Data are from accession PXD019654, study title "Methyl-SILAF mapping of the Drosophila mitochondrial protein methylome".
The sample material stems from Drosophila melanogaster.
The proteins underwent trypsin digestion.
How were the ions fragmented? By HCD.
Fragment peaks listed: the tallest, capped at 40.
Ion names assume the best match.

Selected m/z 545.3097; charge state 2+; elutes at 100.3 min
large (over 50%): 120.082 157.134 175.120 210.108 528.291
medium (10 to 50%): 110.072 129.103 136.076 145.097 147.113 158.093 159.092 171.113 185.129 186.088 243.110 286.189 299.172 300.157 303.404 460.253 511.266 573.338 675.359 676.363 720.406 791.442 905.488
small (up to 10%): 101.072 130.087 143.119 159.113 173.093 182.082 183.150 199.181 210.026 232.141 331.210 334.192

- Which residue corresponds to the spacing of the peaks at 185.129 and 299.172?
  With a residue mass of 114.043, asparagine (N) matches the gap of 114.043.

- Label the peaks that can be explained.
  - 120.082: imm F
- 157.134: a2
- 158.093: y1-NH3
- 175.120: y1
- 185.129: b2
- 186.088: internal-NA
- 232.141: y2
- 299.172: b3
- 331.210: y3
- 460.253: y4
- 573.338: y5
- 720.406: y6
- 791.442: y7
- 905.488: y8

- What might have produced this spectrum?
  {"AINAFIEVGR": "confident"}

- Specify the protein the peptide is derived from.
  2-amino-3-ketobutyrate coenzyme A ligase, mitochondrial (Gcat, Q9VTN9), residues 402 to 411.

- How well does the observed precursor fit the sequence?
  The mass error is +6.4 ppm, as the calculated m/z is 545.3062.

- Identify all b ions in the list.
  b2 and b3.